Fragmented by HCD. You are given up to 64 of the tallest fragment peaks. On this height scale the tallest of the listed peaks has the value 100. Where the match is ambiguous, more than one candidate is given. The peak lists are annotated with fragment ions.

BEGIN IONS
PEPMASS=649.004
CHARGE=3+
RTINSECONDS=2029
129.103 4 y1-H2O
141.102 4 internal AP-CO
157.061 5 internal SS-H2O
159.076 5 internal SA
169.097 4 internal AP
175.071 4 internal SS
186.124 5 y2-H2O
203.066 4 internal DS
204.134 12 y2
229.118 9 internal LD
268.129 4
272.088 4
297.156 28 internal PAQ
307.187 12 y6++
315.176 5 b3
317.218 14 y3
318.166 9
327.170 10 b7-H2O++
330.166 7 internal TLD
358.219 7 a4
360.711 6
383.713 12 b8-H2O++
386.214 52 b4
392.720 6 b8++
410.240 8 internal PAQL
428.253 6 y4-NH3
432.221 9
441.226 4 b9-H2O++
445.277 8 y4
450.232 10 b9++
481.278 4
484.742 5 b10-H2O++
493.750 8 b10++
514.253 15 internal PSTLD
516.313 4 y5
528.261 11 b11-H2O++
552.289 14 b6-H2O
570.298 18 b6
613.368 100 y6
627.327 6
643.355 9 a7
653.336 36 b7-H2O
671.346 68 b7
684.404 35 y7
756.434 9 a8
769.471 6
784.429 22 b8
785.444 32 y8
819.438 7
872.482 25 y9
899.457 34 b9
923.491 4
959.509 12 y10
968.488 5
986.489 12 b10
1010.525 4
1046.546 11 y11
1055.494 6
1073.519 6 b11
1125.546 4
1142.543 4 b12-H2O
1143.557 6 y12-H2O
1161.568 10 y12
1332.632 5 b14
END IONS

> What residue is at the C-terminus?
Lysine [K].

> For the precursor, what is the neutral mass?
Computed: 1943.990 Da. Method: (m/z − 1.00728) × 3.

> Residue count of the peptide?
It contains 20 residues.

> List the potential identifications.
RSAAPSTLDSSSTAPAQLGK - 99%

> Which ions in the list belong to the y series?
y2, y3, y4, y5, y6, y7, y8, y9, y10, y11 and y12.

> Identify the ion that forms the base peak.
The annotation at m/z 613.368 is y6, which stands for the last 6 residues (PAQLGK), charge 1+.